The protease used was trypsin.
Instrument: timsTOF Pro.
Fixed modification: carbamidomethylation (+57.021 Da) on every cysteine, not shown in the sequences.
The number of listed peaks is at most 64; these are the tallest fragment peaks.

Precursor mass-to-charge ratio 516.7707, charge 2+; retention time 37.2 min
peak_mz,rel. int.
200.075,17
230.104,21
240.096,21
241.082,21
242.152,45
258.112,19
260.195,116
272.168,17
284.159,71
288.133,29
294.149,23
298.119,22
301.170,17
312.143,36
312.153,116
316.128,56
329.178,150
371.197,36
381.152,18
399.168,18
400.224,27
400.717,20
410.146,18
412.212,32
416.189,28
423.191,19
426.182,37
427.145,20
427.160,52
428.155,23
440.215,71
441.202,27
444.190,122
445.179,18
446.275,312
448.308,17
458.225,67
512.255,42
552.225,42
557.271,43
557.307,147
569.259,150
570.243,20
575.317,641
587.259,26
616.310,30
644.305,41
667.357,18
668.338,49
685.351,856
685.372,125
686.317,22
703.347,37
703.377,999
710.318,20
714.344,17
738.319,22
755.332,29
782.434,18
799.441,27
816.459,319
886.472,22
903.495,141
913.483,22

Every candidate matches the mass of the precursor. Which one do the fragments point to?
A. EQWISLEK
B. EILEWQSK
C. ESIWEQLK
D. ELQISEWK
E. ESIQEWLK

The answer is E.

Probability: 0.99
Identified fragments:
y2	260.195
int EW-CO	288.133
int EW-H2O	298.119
b3-H2O	312.153
int EW	316.128
y6-NH3^2+	400.224
b4-H2O	440.215
b4-NH3	441.202
int QEW	444.190
y3	446.275
b4	458.225
int IQEW	557.271
y4-H2O	557.307
b5-H2O	569.259
b5-NH3	570.243
y4	575.317
b5	587.259
y5-H2O	685.372
y5	703.377
b6-H2O	755.332
y6-NH3	799.441
y6	816.459
y7-NH3	886.472
y7	903.495